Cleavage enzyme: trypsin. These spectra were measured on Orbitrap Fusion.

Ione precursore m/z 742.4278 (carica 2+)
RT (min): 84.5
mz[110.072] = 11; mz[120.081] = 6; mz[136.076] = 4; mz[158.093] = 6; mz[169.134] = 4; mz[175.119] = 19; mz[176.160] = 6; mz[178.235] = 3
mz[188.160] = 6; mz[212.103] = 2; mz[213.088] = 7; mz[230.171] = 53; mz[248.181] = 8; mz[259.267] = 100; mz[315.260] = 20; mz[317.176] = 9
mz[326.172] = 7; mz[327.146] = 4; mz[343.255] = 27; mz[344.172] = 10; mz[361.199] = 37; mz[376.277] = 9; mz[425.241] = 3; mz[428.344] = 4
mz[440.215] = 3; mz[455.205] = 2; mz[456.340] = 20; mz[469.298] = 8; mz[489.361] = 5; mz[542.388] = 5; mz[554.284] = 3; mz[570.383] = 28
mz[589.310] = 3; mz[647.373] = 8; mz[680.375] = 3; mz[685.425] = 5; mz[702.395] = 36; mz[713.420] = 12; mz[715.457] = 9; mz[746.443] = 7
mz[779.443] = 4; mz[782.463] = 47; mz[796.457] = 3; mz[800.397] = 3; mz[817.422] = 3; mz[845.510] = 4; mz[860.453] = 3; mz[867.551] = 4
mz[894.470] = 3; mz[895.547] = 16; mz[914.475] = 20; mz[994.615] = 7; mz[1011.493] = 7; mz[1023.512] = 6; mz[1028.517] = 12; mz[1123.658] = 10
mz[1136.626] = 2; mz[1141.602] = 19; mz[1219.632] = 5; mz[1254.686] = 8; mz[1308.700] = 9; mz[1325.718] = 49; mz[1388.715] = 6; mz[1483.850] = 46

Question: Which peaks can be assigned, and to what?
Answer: 158.093 is y1-NH3, 175.119 is y1, 212.103 is int. NP, 213.088 is int. PD, 230.171 is intact tag, 315.260 is a1, 326.172 is int. PDI, 343.255 is b1, 344.172 is y2-NH3, 361.199 is y2, 425.241 is int. PDIV, 428.344 is a2, 440.215 is int. LNPD, 456.340 is b2, 542.388 is a3, 554.284 is int. PDIVE, 570.383 is b3, 589.310 is y4, 702.395 is y5, 782.463 is b5, 800.397 is y6-NH3, 817.422 is y6, 867.551 is a6, 895.547 is b6, 914.475 is y7, 994.615 is b7, 1011.493 is y8-NH3, 1028.517 is y8, 1123.658 is b8, 1141.602 is y9, 1483.850 is p

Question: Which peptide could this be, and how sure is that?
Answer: [+229.1629]-LLNPDIVEWR
Chance of being right: 99%